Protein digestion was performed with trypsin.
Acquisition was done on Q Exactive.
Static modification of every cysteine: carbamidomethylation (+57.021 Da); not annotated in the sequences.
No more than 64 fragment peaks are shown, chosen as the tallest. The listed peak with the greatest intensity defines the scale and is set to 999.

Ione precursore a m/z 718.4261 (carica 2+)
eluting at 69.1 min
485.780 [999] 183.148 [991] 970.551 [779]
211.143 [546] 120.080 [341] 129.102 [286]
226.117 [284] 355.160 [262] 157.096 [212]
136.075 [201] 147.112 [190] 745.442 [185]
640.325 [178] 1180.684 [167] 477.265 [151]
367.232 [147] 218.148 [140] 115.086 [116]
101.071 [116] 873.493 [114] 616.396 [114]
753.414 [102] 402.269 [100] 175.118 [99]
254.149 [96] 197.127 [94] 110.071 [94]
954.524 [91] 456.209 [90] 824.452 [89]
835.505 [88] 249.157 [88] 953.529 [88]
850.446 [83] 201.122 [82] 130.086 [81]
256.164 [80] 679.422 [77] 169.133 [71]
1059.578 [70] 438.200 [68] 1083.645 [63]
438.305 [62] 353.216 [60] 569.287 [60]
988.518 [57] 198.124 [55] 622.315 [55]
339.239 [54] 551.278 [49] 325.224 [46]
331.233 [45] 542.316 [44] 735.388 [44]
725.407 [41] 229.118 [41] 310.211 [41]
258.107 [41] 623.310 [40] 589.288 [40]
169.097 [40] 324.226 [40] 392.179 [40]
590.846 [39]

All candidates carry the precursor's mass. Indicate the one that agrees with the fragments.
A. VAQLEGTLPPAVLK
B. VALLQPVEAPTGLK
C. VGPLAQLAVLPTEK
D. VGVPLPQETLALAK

D, i.e. VGVPLPQETLALAK.

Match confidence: confident
What each peak is:
ion	m/z
Imm-Q	101.071
a2+	129.102
y1-NH3+	130.086
y1+	147.112
b2+	157.096
internal VP-CO	169.133
internal PL-CO	183.148
internal VP	197.127
internal PQ-CO	198.124
y2-NH3+	201.122
internal PL	211.143
y2+	218.148
internal PQ	226.117
internal GVP	254.149
b3+	256.164
internal QE	258.107
internal VPL	310.211
a4+	325.224
y3+	331.233
b4+	353.216
internal PQE	355.160
internal GVPL	367.232
y4+	402.269
internal PQET	456.209
y9-NH3++	477.265
y9++	485.780
y10++	542.316
internal PQETL	569.287
y11++	590.846
y6+	616.396
internal PQETLA	640.325
y7+	745.442
y8+	873.493
y9-NH3+	953.529
y9-NH3+ 13C	954.524
y9+	970.551
y11+	1180.684